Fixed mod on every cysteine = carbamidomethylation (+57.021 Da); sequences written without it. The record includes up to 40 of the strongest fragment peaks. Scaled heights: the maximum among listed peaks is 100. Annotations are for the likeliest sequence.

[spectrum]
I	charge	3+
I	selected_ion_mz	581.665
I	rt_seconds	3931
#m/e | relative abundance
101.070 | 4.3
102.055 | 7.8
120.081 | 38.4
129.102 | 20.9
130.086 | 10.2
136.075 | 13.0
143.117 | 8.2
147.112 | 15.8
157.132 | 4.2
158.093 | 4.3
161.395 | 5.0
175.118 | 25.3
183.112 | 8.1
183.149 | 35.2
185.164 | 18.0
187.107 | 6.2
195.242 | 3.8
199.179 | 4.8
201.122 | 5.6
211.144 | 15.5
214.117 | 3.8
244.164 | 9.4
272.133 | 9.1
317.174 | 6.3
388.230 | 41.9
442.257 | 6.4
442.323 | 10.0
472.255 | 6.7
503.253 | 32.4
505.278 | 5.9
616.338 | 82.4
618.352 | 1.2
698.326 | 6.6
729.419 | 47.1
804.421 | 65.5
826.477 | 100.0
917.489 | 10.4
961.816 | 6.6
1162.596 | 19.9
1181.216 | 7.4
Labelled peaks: 175.118: y(1); 388.230: y(3); 503.253: y(4); 616.338: y(5); 729.419: y(6); 826.477: y(7); 505.278: b(5); 618.352: b(6); 804.421: b(8); 917.489: b(9); 158.093: y(1)-17; 272.133: y(2)-17; 183.112: b(2)-17; 183.149: internal LP-28; 201.122: internal SI; 211.144: internal LP; 214.117: internal VN; 120.081: Imm-F
First choice: KAFASIADLPLIDVNR
P(correct): 99%
Also possible: none close
Elemental formula: C79H131N21O23
Theoretical neutral mass: 1741.9727 Da
Intensity explained: 73%
Cleavages seen: 9 of 15
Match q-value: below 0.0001
Precursor neutral mass: 1741.973 Da
Residues whose order the peaks leave open: K1-S5, A7-D8, V14-N15

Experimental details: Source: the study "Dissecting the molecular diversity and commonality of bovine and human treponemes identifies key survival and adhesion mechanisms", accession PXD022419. The sample: material: cell pellet. The protease here was trypsin. Measurements were performed with Q Exactive as the instrument.